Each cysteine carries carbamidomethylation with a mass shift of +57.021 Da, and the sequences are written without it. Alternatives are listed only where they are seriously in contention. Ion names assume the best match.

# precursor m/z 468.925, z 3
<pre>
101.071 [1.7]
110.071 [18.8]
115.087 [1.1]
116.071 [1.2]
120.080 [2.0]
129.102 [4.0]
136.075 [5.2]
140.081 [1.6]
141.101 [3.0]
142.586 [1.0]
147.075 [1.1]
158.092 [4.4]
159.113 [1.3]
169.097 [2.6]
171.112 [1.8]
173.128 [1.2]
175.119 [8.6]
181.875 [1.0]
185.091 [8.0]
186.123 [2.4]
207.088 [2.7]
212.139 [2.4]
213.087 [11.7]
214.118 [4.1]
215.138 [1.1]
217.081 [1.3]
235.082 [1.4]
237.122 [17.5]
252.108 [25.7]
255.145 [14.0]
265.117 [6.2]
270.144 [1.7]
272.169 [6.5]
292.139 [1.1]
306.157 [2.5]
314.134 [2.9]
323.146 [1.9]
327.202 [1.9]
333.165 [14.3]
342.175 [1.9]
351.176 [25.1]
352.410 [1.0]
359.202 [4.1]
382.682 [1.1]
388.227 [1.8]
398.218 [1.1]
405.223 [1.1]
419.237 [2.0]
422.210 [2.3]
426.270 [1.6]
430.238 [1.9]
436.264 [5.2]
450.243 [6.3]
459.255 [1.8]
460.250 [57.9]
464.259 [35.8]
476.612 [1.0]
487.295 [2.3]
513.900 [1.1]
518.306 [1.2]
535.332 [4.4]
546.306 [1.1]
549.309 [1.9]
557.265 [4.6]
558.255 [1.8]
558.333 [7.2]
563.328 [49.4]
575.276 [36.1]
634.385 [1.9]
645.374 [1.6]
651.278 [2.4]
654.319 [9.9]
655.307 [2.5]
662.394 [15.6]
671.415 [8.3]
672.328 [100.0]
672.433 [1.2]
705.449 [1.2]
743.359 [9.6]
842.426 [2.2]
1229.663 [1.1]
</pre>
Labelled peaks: y1 (175.12), y2 (272.17), y3 (359.20), y4 (460.25), y5 (575.28), y6 (672.33), y7 (743.36), y8 (842.43), b2 (252.11), b3 (351.18), b4 (464.26), b5 (563.33), b6 (662.39), y1-NH3 (158.09), y2-NH3 (255.15), y3-NH3 (342.18), y5-H2O (557.27), y5-NH3 (558.26), y6-H2O (654.32), y6-NH3 (655.31), b2-NH3 (235.08), b3-H2O (333.17), b5-NH3 (546.31), b6-NH3 (645.37), a4 (436.26), a5 (535.33), int AP-CO (141.10), int AP (169.10), int VA (171.11), int SP (185.09), int NV-CO (186.12), int PD (213.09), int NV (214.12), int DT (217.08), int PDT (314.13), int NVI (327.20), int NVIV (426.27), immonium H (110.07)
Possible peptides:
  HNVIVVAPDTSPR: confident, 99%
Mods: none
Theoretical neutral mass: 1403.7521 Da
Explained intensity: 82%
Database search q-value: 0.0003
Neutral mass: 1403.753 Da

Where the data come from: Digestion enzyme: trypsin. MS instrument: Q Exactive. The peak lists were processed by MaxQuant, which moves fragments of known charge to their 1+ m/z.